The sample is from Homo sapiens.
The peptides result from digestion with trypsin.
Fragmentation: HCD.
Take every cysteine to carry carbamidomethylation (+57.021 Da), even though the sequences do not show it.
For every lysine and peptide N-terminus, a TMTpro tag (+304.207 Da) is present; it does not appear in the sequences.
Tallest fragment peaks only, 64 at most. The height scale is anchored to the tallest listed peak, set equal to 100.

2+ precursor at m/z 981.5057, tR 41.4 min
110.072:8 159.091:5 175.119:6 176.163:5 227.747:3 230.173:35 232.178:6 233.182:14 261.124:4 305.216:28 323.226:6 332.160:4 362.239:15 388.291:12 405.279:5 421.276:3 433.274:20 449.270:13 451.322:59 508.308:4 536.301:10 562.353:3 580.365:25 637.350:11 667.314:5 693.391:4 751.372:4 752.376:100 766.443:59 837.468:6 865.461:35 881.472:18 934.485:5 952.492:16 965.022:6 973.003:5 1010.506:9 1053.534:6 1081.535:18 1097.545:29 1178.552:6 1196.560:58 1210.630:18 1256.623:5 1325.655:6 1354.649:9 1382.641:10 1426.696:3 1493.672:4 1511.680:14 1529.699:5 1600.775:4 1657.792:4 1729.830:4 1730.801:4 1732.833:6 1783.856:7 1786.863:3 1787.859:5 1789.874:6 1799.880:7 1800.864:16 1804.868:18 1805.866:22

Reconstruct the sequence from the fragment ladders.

Precursor m/z = 981.5057, charge = 2+, neutral mass = 1960.997 Da.

y ladder as read from the C-terminus, with water plus a proton (19.018) as the base:
y1 451.322: +432.304 = K(+304.21)
y2 580.365: +129.043 = E
y3 766.443: +186.078 = W
y4 881.472: +115.029 = D
y5 1010.506: +129.034 = E
y6 1097.545: +87.039 = S
y7 1210.630: +113.085 = L/I
y8 1325.655: +115.025 = D
y9 1426.696: +101.041 = T
y11 1600.775: +174.079 = possibly S + S
The whole peptide (MH+) lies 361.23 above the last y ion, matching G with the terminal +304.21

The b ladder begins at 1.007 (a proton) and is read from the N-terminus:
b1 362.239: +361.232 = G with the terminal +304.21
b2 449.270: +87.031 = S
b3 536.301: +87.031 = S
b4 637.350: +101.049 = T
b5 752.376: +115.026 = D
b6 865.461: +113.085 = L/I
b7 952.492: +87.031 = S
b8 1081.535: +129.043 = E
b9 1196.560: +115.025 = D
b10 1382.641: +186.081 = W
b11 1511.680: +129.039 = E
How far from the last b ion to MH+ minus water? 432.31 = K(+304.21)

The spectrum is assigned to GSSTDISEDWEK, calculated mass 1960.987 Da. The steps do not tell L from I, so the letters chosen there are not shown by the ladders.

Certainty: 0.99
Fragment assignments:
451.322  y1
580.365  y2
766.443  y3
881.472  y4
1010.506  y5
1097.545  y6
1210.630  y7
1325.655  y8
1426.696  y9
1600.775  y11
362.239  b1
449.270  b2
536.301  b3
637.350  b4
752.376  b5
865.461  b6
952.492  b7
1081.535  b8
1196.560  b9
1382.641  b10
1511.680  b11
562.353  y2-H2O
934.485  b7-H2O
1178.552  b9-H2O
1493.672  b11-H2O
421.276  a2
508.308  a3
837.468  a6
1053.534  a8
1354.649  a10
159.091  immonium W
305.216  cleaved tag